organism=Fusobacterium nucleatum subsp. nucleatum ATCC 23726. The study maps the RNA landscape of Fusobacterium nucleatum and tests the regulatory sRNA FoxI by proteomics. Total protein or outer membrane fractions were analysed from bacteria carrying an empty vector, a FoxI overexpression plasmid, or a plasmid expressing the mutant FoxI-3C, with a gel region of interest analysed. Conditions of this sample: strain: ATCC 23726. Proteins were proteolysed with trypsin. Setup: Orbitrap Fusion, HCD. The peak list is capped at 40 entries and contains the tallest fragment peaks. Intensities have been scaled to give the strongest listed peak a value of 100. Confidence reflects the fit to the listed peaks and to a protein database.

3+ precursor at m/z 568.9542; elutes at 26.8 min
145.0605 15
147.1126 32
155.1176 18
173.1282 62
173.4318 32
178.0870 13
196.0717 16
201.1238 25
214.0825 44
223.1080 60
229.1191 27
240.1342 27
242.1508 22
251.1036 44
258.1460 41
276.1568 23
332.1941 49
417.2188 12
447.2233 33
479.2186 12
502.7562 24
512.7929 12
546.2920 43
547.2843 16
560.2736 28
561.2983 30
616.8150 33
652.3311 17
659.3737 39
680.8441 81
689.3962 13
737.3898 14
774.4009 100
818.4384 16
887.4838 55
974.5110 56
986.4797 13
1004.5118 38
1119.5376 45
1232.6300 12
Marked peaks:
* 147.11 = y1
* 276.16 = y2
* 561.30 = y4
* 689.40 = y5
* 818.44 = y6
* 1004.51 = y8
* 502.76 = y8++
* 1119.54 = y9
* 560.27 = y9++
* 1232.63 = y10
* 616.82 = y10++
* 652.33 = y11++
* 680.84 = y12++
* 737.39 = y13++
* 145.06 = b2
* 258.15 = y2-H2O
* 986.48 = y8-H2O
* 214.08 = b3-H2O
* 173.13 = SL-CO internal
* 201.12 = SL internal
* 229.12 = LN(+0.98) internal
* 242.15 = LGA internal
Candidate: GSSLGALN(+0.98)GEEKWVEK (99%)
PTMs: deamidation on N8
Precursor mass error: +2.4 ppm
Backbone bonds with an ion: 12 of 15
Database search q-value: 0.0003
Protein match: Elongation factor Tu (tuf, Q8R603)
Protein positions: 173-188
Neutral mass: 1703.841 Da
Residues whose order the peaks leave open: G1-S2, G9-E10, W13-V14